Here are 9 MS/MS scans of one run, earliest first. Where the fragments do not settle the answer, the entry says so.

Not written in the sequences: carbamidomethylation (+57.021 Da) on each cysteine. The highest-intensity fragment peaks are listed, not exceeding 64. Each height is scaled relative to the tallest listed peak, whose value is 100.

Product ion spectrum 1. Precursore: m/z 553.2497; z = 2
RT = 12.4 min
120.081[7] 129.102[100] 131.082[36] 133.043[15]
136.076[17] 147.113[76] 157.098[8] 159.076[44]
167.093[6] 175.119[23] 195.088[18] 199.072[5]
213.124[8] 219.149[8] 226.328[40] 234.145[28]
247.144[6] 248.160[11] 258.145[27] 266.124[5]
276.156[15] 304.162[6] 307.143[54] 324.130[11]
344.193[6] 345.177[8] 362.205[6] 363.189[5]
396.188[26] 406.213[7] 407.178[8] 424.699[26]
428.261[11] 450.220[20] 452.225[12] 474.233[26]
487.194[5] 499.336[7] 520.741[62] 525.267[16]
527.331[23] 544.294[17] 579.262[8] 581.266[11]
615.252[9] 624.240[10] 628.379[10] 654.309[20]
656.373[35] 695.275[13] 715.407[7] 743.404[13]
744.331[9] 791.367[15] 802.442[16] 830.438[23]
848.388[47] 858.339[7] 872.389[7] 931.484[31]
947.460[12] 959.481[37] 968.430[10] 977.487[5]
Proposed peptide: HGADQDAYTK
ID confidence: 90%
Explained peaks: 129.102 y(1)-H2O | 136.076 imm Y | 147.113 y(1) | 167.093 a(2) | 195.088 b(2) | 248.160 y(2) | 266.124 b(3) | 624.240 b(6) | 695.275 b(7) | 858.339 b(8) | 968.430 y(9)
Probably mixed in: SAVGHEYQSK, charge 2, m/z 553.27; its peaks: 159.076 b(2) | 234.145 y(2) | 258.145 b(3) | 362.205 y(3) | 452.225 b(5) | 525.267 y(4) | 581.266 b(6) | 654.309 y(5) | 744.331 b(7) | 791.367 y(6) | 848.388 y(7) | 872.389 b(8) | 947.460 y(8)

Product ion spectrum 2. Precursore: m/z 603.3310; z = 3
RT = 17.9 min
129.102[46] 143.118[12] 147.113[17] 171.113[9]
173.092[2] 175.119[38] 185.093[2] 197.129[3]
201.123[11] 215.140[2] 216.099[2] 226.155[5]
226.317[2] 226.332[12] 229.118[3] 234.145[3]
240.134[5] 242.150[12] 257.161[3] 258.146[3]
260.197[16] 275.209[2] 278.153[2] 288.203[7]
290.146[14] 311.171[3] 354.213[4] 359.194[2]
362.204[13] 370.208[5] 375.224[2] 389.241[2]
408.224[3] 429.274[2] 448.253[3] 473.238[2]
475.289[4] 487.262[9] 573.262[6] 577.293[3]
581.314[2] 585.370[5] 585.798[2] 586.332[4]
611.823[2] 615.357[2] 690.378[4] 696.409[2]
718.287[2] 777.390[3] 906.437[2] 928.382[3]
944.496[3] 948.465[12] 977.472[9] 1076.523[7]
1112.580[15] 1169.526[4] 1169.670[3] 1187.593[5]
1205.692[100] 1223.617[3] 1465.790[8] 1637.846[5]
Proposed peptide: AVATPKQPAGSGQKPQSR
ID confidence: 90%
Explained peaks: 143.118 a(2) | 171.113 b(2) | 175.119 y(1) | 216.099 int. AGS | 242.150 b(3) | 354.213 int. PKQ | 487.262 y(4) | 611.823 y(12)-H2O++ | 615.357 y(5) | 696.409 b(7) | 944.496 y(9) | 1112.580 y(11) | 1223.617 y(12)-NH3 | 1465.790 y(14)
Probably mixed in: EVAENCKDIK, charge 2, m/z 603.29; its peaks: 147.113 y(1) | 229.118 b(2) | 260.197 y(2) | 375.224 y(3) | 777.390 y(6) | 906.437 y(7) | 977.472 y(8)

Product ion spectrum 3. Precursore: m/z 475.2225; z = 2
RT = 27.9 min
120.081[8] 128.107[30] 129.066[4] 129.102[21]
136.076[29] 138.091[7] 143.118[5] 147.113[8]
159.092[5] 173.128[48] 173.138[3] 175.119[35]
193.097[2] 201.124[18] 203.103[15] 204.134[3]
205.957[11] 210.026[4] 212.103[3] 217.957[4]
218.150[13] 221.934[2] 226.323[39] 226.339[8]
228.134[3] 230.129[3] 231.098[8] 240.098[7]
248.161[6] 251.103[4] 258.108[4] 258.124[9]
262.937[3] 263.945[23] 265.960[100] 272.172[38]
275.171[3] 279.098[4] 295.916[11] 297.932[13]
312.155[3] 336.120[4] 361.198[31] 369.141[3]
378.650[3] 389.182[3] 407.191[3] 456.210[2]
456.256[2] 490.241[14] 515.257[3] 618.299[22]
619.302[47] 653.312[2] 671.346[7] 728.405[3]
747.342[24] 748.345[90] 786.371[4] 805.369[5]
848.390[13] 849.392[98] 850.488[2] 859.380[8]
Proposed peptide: YDGVQDPR
ID confidence: 90%
Explained peaks: 136.076 imm Y | 175.119 y(1) | 251.103 a(2) | 272.172 y(2) | 279.098 b(2) | 336.120 b(3) | 515.257 y(4) | 671.346 y(6) | 786.371 y(7)
Probably mixed in: VTEQEWR, charge 2, m/z 474.23; its peaks: 201.124 b(2) | 361.198 y(2) | 490.241 y(3) | 618.299 y(4) | 747.342 y(5) | 848.390 y(6)

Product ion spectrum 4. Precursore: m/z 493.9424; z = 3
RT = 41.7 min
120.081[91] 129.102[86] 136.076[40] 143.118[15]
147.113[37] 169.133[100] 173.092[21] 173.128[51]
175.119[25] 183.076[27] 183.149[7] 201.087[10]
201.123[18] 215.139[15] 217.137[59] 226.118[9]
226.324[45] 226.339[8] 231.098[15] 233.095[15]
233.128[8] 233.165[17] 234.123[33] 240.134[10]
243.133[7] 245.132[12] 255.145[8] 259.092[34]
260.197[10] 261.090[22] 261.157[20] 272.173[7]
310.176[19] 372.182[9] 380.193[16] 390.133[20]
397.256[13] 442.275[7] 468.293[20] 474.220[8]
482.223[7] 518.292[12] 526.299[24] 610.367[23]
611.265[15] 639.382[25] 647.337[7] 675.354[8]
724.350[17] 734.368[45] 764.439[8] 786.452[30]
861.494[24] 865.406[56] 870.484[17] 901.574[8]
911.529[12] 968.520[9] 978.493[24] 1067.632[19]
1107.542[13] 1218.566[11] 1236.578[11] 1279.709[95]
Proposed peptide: [Gln->pyro-Glu]-QGPPQKPPGPAGPIR
ID confidence: 85%
Not ruled out: none of these, 15%
Explained peaks: 175.119 y(1) | 442.275 y(4) | 610.367 y(6) | 764.439 y(8) | 861.494 y(9)
Probably mixed in: LMEEIMSEKENK, charge 3, m/z 494.24; its peaks: 147.113 y(1) | 245.132 b(2) | 261.157 y(2) | 518.292 y(4) | 647.337 y(5) | 734.368 y(6) | 865.406 y(7) | 978.493 y(8) | 1236.578 y(10)

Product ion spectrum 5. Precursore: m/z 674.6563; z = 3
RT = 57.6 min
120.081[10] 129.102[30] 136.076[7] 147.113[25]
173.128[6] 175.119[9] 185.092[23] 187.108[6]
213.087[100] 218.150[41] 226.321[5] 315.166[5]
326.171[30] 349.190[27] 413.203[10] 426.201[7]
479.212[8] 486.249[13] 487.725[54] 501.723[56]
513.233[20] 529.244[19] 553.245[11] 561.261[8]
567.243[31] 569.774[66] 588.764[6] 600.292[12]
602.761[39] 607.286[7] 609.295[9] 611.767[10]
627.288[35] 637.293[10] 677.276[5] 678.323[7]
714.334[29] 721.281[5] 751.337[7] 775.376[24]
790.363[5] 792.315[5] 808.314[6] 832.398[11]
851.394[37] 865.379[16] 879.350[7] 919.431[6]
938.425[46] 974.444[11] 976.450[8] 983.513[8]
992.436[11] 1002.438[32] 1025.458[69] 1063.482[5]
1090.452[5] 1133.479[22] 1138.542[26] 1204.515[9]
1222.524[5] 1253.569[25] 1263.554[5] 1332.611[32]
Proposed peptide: SGLGLGAASGSTSGSGPADSVMR
ID confidence: 90%
Explained peaks: 175.119 y(1) | 315.166 b(4) | 607.286 y(5) | 678.323 y(6) | 775.376 y(7) | 832.398 y(8) | 919.431 y(9) | 976.450 y(10) | 1063.482 y(11)

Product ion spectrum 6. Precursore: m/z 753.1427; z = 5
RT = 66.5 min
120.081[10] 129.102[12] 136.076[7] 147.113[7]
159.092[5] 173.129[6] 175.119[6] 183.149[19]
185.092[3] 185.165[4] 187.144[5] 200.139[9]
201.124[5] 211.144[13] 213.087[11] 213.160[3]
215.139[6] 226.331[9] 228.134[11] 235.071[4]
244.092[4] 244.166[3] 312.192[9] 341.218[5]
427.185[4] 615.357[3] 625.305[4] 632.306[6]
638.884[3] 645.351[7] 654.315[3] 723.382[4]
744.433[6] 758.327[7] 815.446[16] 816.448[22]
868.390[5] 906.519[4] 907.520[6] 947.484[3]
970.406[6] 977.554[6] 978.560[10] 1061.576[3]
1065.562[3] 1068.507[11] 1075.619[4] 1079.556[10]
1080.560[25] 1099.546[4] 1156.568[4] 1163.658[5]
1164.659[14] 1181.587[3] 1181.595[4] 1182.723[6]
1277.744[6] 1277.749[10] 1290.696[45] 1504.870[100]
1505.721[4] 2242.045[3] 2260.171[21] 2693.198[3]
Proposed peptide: MPHSASFPDVDTTSSYHAQDYGSVLSLQDHESPR
ID confidence: 60%
Not ruled out: none of these, 40%
Explained peaks: 120.081 imm F | 136.076 imm Y | 175.119 y(1) | 625.305 y(5) | 758.327 b(7) | 868.390 y(7) | 970.406 b(9) | 1068.507 y(9) | 1181.587 y(10) | 2693.198 y(24)
Probably mixed in: NLLSVAYKNVVGAR, charge 2, m/z 752.44; its peaks: 228.134 b(2) | 341.218 b(3) | 615.357 y(6) | 906.519 y(8) | 977.554 y(9) | 1163.658 y(11)

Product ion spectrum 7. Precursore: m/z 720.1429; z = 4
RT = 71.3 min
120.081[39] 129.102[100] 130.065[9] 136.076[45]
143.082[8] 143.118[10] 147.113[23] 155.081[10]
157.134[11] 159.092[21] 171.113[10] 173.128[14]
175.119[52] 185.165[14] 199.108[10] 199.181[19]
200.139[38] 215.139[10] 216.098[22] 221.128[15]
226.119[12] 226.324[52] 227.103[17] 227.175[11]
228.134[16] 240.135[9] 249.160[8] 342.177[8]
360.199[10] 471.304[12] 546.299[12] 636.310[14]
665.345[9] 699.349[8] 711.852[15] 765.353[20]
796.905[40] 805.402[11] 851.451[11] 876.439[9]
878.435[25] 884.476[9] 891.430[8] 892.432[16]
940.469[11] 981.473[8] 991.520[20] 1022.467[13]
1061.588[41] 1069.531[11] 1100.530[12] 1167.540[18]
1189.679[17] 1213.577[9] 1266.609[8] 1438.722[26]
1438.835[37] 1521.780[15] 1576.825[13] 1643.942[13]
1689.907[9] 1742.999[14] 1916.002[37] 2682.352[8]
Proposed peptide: NLNGKNYSMIVNNLLKPISVESSSKK
ID confidence: 90%
Explained peaks: 129.102 y(1)-H2O | 136.076 imm Y | 147.113 y(1) | 200.139 a(2) | 228.134 b(2) | 342.177 b(3) | 665.345 y(6) | 851.451 y(8) | 891.430 b(8) | 1022.467 b(9) | 1061.588 y(10) | 1189.679 y(11) | 1643.942 y(15) | 1742.999 y(16)
Probably mixed in: RKDPELWGSVLLESNPYR, charge 3, m/z 720.38; its peaks: 175.119 y(1) | 636.310 y(5) | 765.353 y(6) | 878.435 y(7) | 991.520 y(8)

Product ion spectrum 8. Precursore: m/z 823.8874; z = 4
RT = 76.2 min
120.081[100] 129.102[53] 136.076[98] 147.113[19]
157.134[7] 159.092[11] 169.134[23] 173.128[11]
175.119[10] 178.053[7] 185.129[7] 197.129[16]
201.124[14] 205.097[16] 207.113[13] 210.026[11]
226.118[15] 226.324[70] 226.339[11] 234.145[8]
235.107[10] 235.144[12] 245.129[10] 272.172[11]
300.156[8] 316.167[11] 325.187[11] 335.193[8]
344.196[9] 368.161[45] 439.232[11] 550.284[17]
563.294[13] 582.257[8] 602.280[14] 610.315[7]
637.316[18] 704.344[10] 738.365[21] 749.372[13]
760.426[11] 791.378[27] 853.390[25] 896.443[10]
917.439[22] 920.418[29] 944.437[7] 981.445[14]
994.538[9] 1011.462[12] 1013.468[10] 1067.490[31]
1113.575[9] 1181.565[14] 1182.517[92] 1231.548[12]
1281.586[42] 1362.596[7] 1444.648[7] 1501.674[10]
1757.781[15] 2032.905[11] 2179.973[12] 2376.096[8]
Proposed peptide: VTEGSQPFAPVFFQSDDKMSLQDTSGSATSK
ID confidence: 99%
Explained peaks: 120.081 imm F | 129.102 y(1)-H2O | 147.113 y(1) | 159.092 y(3)-H2O++ | 173.128 a(2) | 201.124 b(2) | 234.145 y(2) | 316.167 int. PFA | 335.193 y(3) | 344.196 int. PVF | 550.284 y(6) | 602.280 b(6) | 637.316 y(7) | 738.365 y(8) | 853.390 y(9) | 917.439 b(9) | 981.445 y(10) | 1181.565 y(12) | 1757.781 y(17) | 2032.905 y(19) | 2179.973 y(20) | 2376.096 y(22)
Probably mixed in: FGYVDFESAEDLEK, charge 2, m/z 824.87; its peaks: 205.097 b(2) | 368.161 b(3) | 582.257 b(5) | 704.344 y(6) | 791.378 y(7) | 920.418 y(8) | 1067.490 y(9) | 1182.517 y(10) | 1281.586 y(11) | 1444.648 y(12) | 1501.674 y(13)

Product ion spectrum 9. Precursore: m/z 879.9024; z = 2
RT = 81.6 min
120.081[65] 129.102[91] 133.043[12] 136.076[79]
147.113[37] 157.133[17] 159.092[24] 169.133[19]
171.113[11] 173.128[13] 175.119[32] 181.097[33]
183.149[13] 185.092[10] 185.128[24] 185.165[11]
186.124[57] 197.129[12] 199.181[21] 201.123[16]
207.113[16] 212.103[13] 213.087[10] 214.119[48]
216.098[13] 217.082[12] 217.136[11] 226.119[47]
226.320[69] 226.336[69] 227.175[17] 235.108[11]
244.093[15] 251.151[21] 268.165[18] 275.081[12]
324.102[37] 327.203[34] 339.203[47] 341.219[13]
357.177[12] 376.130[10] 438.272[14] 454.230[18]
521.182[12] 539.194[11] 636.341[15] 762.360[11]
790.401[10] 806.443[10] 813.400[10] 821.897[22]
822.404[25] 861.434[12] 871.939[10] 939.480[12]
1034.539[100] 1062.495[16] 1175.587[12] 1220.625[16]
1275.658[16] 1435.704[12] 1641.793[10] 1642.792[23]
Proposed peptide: YCNTWPMAVSMLASK
ID confidence: 90%
Explained peaks: 129.102 y(1)-H2O | 133.043 imm C(cam) | 136.076 imm Y | 147.113 y(1) | 159.092 imm W | 324.102 b(2) | 376.130 int. CNT | 521.182 b(4)-H2O | 539.194 b(4) | 636.341 y(6) | 806.443 y(8) | 1034.539 y(10) | 1220.625 y(11) | 1435.704 y(13)

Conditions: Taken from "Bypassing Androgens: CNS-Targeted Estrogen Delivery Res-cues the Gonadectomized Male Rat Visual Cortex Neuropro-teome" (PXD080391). Taxonomy: Rattus norvegicus. Experimental condition: strain: Brown Norway; material: visual cortex; treatment: orchiectomy. Enzymatic digestion was performed using trypsin. The mass spectrometer used for acquisition was Orbitrap Exploris 480.